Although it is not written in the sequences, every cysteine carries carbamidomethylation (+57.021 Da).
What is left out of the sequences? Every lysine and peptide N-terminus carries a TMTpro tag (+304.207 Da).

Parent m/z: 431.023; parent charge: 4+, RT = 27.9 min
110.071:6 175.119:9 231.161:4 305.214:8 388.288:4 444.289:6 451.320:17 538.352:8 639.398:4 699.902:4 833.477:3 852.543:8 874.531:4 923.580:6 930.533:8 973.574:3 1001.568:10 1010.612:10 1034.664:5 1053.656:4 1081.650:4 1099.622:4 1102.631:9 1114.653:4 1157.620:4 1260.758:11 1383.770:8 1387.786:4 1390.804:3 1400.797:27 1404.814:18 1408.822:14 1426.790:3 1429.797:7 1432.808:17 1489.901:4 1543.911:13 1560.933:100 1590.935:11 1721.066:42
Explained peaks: y1 (175.119) | b1(2+) (231.161) | intact tag (305.214) | b6 (930.533) | a7 (973.574) | b7 (1001.568) | y7 (1034.664) | b8 (1114.653) | y9 (1260.758) | precursor (1721.066)
Best match: RPETAAALKR
Est. probability: 90%
Bond coverage: 6 of 9 | Organism: Rattus norvegicus | Observed mass: 1720.063 Da | Residues the ladder does not order: P2-E3, T4-A6

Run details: The biological source of the sample is Rattus norvegicus. Digestion was done with trypsin. Measured on Q Exactive HF.